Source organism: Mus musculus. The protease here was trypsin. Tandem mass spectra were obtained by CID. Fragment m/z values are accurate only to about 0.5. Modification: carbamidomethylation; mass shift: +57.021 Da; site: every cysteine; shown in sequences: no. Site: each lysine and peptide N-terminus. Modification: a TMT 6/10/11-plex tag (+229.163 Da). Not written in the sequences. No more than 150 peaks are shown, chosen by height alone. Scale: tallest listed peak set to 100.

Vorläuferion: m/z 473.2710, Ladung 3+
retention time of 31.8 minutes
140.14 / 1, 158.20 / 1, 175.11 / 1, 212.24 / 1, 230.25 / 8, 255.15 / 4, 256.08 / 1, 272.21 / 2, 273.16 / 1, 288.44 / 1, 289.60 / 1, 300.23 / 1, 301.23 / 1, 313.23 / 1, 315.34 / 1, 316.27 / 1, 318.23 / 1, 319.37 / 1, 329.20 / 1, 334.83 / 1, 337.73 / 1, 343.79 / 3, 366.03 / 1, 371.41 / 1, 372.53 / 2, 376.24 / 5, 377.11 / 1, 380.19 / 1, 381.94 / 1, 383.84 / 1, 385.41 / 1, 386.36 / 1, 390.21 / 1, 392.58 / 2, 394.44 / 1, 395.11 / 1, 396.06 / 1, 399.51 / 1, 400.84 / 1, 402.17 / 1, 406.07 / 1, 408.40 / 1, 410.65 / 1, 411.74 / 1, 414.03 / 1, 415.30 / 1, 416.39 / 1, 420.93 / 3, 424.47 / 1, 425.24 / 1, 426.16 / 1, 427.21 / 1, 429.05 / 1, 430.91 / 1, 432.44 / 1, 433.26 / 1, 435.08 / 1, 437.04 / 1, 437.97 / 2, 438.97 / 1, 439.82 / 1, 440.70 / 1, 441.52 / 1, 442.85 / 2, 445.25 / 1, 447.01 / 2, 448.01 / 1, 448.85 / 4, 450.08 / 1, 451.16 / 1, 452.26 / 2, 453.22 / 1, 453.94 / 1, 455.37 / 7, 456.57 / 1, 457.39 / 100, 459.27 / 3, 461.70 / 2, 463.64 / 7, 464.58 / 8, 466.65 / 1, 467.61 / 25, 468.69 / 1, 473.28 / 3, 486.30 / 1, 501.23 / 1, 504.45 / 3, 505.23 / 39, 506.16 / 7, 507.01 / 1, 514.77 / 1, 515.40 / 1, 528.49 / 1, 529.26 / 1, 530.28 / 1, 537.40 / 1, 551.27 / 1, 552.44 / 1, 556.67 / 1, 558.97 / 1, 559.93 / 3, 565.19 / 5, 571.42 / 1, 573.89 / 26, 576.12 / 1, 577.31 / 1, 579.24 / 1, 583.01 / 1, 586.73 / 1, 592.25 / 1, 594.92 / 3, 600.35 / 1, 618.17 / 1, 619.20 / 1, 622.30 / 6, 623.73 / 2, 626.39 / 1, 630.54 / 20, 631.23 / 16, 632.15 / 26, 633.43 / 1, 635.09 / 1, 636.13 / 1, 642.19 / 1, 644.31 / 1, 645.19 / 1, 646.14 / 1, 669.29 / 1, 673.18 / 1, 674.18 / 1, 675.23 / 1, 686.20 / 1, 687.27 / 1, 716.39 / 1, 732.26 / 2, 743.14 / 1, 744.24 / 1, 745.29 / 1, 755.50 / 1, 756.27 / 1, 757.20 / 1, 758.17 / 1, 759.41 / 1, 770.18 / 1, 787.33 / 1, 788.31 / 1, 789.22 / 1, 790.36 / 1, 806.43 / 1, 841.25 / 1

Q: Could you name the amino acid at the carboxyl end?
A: Arginine, written R.

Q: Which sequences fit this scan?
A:
1) CDLNGKPR (prob. 99%)

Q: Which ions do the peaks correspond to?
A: 457.39 = y6++, 505.23 = b2+, 573.89 = b6++, 467.61 = p-H2O+++, 506.16 = b2+ M+1, 622.30 = b7++, 255.15 = y2-NH3+

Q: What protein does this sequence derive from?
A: Protein OS-9 (Os9, Q8K2C7), residues 181 to 188.

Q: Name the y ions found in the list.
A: y6.

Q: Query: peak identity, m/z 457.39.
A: The annotation at m/z 457.39 is y6++, which stands for the last 6 residues (LNGKPR), charge 2+.

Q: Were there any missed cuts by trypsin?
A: No missed cleavages.